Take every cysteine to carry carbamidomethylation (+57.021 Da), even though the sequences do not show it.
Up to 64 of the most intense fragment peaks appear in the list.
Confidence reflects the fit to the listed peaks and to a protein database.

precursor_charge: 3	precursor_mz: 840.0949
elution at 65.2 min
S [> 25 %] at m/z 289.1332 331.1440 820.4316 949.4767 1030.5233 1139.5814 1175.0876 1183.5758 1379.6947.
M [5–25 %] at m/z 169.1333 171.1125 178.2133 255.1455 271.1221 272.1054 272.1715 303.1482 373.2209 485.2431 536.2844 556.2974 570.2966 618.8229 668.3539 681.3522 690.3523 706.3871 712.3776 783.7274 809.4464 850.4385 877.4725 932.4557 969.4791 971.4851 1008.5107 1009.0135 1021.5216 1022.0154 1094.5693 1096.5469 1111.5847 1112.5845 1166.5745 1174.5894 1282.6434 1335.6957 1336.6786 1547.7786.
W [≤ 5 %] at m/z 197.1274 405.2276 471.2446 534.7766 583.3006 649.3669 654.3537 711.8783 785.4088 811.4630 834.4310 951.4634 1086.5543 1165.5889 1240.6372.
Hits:
1. AVCKPVRCPAPVSFENGIYTPR (0.99)
Modified residues: only the fixed ones
Formula: C111H176N32O31S2
Source protein: Complement C2 (EGK_14737, A0A8J8XKY4)
Protein's organism: Macaca mulatta
Fragment annotation: y2+ = 272.1715, y3+ = 373.2209, y4+ = 536.2844, y5+ = 649.3669, y6+ = 706.3871, y7+ = 820.4316, y8+ = 949.4767, y9+ = 1096.5469, y10+ = 1183.5758, y11+ = 1282.6434, y12+ = 1379.6947, y12++ = 690.3523, y14+ = 1547.7786, y16++ = 932.4557, y18++ = 1030.5233, y19++ = 1094.5693, y20++ = 1174.5894, b2+ = 171.1125, b3+ = 331.1440, b5+ = 556.2974, b7+ = 811.4630, b8+ = 971.4851, b9++ = 534.7766, b10+ = 1139.5814, b10++ = 570.2966, b11++ = 618.8229, b12+ = 1335.6957, b12++ = 668.3539, b13++ = 711.8783, b14++ = 785.4088, y2-NH3+ = 255.1455, y12-H2O++ = 681.3522, y18-H2O++ = 1021.5216, y18-NH3++ = 1022.0154, y20-H2O++ = 1165.5889, a3+ = 303.1482, a10+ = 1111.5847, precursor-NH3+++ = 834.4310, int PV-CO = 169.1333, int PV = 197.1274, int CK = 289.1332, b13++ iso1 = 712.3776, a10+ iso1 = 1112.5845, y20++ iso1 = 1175.0876

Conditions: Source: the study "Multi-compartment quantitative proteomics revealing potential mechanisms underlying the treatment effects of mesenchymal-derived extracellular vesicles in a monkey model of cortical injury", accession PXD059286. Sample source (organism): Macaca mulatta. The sample: material: depleted plasma; health: cortical injury of primary motor cortex; time: 14 days after injury (before second infusion). Enzyme: trypsin. Mass spectrometer Orbitrap Fusion Lumos, fragmentation HCD.